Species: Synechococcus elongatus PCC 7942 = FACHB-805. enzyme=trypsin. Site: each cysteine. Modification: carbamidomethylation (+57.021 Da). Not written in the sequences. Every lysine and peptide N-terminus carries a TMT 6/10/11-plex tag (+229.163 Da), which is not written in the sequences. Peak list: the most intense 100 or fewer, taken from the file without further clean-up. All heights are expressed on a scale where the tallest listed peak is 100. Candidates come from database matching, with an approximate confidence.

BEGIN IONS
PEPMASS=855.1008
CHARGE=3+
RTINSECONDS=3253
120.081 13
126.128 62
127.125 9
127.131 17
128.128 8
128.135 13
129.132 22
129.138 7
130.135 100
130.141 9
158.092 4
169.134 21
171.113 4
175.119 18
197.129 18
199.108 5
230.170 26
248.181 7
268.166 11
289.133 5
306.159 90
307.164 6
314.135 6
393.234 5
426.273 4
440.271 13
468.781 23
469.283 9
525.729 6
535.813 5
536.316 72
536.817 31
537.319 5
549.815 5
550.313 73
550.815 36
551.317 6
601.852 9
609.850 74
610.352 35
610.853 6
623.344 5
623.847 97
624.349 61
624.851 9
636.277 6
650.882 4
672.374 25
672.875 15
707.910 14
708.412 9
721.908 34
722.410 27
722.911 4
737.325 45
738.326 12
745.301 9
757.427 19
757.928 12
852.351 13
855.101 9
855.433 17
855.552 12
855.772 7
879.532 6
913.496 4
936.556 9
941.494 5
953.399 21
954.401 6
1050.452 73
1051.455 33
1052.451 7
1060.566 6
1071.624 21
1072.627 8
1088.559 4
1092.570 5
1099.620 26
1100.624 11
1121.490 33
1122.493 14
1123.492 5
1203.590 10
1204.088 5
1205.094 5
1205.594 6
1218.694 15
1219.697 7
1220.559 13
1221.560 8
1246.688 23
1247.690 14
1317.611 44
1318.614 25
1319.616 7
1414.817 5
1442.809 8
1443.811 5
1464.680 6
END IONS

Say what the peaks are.
ion	m/z
y1+ +R	175.119
y2+ +M	306.159
y5+ +SQD	636.277
y6+ +T	737.325
y7+ +D	852.351
y8+ +T	953.399
y9+ +P	1050.452
y9++	525.729
y10+ +A	1121.490
y11+ +V	1220.559
y12+ +P	1317.611
y13+ +F	1464.680
b1+ +Y	393.234
b3+ +KE	879.532
b3++	440.271
b4+ +G	936.556
b4++	468.781
b5+ +Y	1099.620
b5++	550.313
b6+ +F	1246.688
b6++	623.847
b7++ +P	672.374
b8+ +V	1442.809
b8++	721.908
b9++ +A	757.427
y1-NH3+	158.092
y2-NH3+	289.133
a5+	1071.624
a6+	1218.694
a8+	1414.817
precursor+++	855.101
int. PV-CO	169.134
int. VA	171.113
int. PV	197.129
int. PT	199.108
int. PVA	268.166
int. PTD	314.135
imm. F	120.081
intact tag	230.170
reporter	126.128
reporter	127.125
reporter	127.131
reporter	128.128
reporter	128.135
reporter	129.132
reporter	129.138
reporter	130.135
reporter	130.141
y2+ isotope	307.164
b4++ isotope	469.283
b5++ isotope	550.815
b5++ 2nd isotope	551.317
b6++ isotope	624.349
b6++ 2nd isotope	624.851
b7++ isotope	672.875
b8++ isotope	722.410
b8++ 2nd isotope	722.911
y6+ isotope	738.326
b9++ isotope	757.928
precursor+++ isotope	855.433
precursor+++ 2nd isotope	855.772
y8+ isotope	954.401
y9+ isotope	1051.455
y9+ 2nd isotope	1052.451
a5+ isotope	1072.627
b5+ isotope	1100.624
y10+ isotope	1122.493
y10+ 2nd isotope	1123.492
a6+ isotope	1219.697
y11+ isotope	1221.560
b6+ isotope	1247.690
y12+ isotope	1318.614
y12+ 2nd isotope	1319.616
b8+ isotope	1443.811

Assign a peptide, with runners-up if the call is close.
#1 YKEGYFPVAPTDTSQDMR: very strong

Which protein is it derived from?
Glutamine synthetase (Synpcc7942_2156, Q31L83), residues 178 to 195 (shared; other genes: 2).

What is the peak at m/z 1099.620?
The peak at m/z 1099.620 is assigned to b5+, which represents the first 5 residues (YKEGY), charge 1+.

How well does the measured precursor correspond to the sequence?
By calculation the m/z is 855.1016, which means an error of -1.0 ppm.

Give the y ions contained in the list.
y1, y2, y5, y6, y7, y8, y9, y10, y11, y12 and y13.